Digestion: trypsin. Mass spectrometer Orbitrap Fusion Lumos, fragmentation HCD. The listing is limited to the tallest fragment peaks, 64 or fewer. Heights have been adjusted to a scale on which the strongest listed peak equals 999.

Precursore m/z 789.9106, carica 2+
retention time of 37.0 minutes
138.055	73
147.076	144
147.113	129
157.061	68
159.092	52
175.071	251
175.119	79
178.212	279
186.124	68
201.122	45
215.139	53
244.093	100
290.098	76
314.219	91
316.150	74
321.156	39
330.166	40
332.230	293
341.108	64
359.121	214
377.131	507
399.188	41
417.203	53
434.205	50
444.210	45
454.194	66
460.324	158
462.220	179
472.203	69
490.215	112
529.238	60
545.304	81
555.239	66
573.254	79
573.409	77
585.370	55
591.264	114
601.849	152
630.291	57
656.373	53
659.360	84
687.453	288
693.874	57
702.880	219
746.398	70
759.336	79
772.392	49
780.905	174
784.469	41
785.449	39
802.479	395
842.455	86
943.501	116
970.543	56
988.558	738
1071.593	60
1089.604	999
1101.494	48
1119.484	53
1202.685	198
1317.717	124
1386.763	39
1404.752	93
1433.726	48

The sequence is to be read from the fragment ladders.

Given a precursor m/z of 789.9106 and a charge of 2+, the neutral mass equals 1577.807 Da.

We read the y series from the C-terminus, starting from water plus a proton (19.018):
y1 147.113: +128.095 = K
y3 332.230: +185.117 = perhaps G + K (order unknown)
y4 460.324: +128.094 = K
y5 573.409: +113.085 = L/I
y6 687.453: +114.044 = N
y7 802.479: +115.026 = D
y8 988.558: +186.079 = W
y9 1089.604: +101.046 = T
y10 1202.685: +113.081 = L/I
y11 1317.717: +115.032 = D
y12 1404.752: +87.035 = S
Spacing between the final y ion and MH+: 174.06 = a gap consistent with S + S

From the N-terminus, the b series, with one proton (1.007) as its origin:
b2 175.071: +174.064 = a gap consistent with S + S
b4 377.131: +202.060 = perhaps A + M, or D + S (order unknown)
b5 490.215: +113.084 = L/I
b6 591.264: +101.049 = T
b? 1119.484: +528.220 = a stretch that the mass alone does not identify

What the steps support is [174.064]SDLTWDNLK[185.117]K; they leave the rest open. L = Leu or Ile.

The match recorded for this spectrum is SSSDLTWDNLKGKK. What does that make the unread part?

SS accounts for the 174.064 gap (calc. 174.064).
GK accounts for the 185.117 gap (calc. 185.116).
Whole peptide: calculated 1577.805 Da, measured 1577.807.

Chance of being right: 99%
Ions assigned: 1089.604 = y9+, 988.558 = y8+, 377.131 = b4+, 802.479 = y7+, 332.230 = y3+, 687.453 = y6+, 175.071 = b2+, 702.880 = y12++, 359.121 = b4-H2O+, 1202.685 = y10+, 462.220 = a5+, 780.905 = prec-H2O++, 460.324 = y4+, 601.849 = y10++, 147.076 = a2+, 147.113 = y1+, 1317.717 = y11+, 591.264 = b6+, 490.215 = b5+, 244.093 = b3-H2O+, 1404.752 = y12+, 314.219 = y3-H2O+, 659.360 = y11++, 545.304 = y9++, 573.254 = b6-H2O+, 759.336 = b7-H2O+, 573.409 = y5+, 290.098 = int. SSD, 316.150 = int. SDL, 746.398 = y13++, 472.203 = b5-H2O+, 186.124 = int. KG, 157.061 = b2-H2O+, 529.238 = int. WDNL, 1071.593 = y9-H2O+, 693.874 = y12-H2O++, 970.543 = y8-H2O+, 215.139 = int. LT, 1119.484 = b10+, 159.092 = imm. W, 1101.494 = b10-H2O+, 784.469 = y7-H2O+, 330.166 = int. DLT, 785.449 = y7-NH3+